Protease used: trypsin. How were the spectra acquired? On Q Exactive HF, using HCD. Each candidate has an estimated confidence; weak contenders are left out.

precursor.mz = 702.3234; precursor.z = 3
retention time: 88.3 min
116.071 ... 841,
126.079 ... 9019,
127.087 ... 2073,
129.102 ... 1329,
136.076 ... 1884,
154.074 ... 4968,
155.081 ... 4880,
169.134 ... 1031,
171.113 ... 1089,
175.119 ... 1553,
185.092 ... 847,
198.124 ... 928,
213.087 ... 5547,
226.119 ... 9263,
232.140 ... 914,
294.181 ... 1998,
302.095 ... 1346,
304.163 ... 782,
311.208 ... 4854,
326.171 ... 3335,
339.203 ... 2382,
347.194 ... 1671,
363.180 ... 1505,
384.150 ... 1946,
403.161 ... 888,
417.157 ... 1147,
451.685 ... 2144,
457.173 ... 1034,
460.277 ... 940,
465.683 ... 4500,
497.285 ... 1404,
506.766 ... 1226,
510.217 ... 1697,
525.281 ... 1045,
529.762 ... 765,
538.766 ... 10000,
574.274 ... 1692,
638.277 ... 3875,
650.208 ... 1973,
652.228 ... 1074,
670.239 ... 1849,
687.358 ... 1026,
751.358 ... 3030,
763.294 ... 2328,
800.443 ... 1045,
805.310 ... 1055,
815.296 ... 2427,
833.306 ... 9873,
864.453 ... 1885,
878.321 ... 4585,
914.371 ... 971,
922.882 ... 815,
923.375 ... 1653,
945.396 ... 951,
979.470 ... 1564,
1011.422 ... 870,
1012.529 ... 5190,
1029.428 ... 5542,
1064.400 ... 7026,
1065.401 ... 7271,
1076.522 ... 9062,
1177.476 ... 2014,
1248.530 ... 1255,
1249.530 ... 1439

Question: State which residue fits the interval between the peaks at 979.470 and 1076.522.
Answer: Measured gap 97.052 versus residue mass 97.053: a match to proline (P).

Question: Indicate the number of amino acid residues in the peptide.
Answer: 18 residues.

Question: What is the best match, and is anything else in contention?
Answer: ENSHSDYPVPDLLQM[+15.9949]MGR
P(correct): 85%
Alternatives: ENSHSDYPVPDLLQMM[+15.9949]GR, probability 5%
Localization is not certain.

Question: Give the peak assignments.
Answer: 175.119 y(1), 232.140 y(2), 363.180 y(3), 510.217 y(4), 638.277 y(5), 751.358 y(6), 979.470 y(8), 1076.522 y(9), 538.766 y(9)^2+, 670.239 b(6), 833.306 b(7), 417.157 b(7)^2+, 465.683 b(8)^2+, 1029.428 b(9), 574.274 y(5)-CH4SO, 687.358 y(6)-CH4SO, 800.443 y(7)-CH4SO, 1012.529 y(9)-CH4SO, 506.766 y(9)-CH4SO^2+, 529.762 y(9)-H2O^2+, 652.228 b(6)-H2O, 815.296 b(7)-H2O, 457.173 b(8)-NH3^2+, 1011.422 b(9)-H2O, 805.310 a(7), 294.181 internal PVP, 326.171 internal PDL, 136.076 Imm-Y

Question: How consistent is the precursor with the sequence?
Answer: The expected m/z is 702.3191, making the error +6.2 ppm.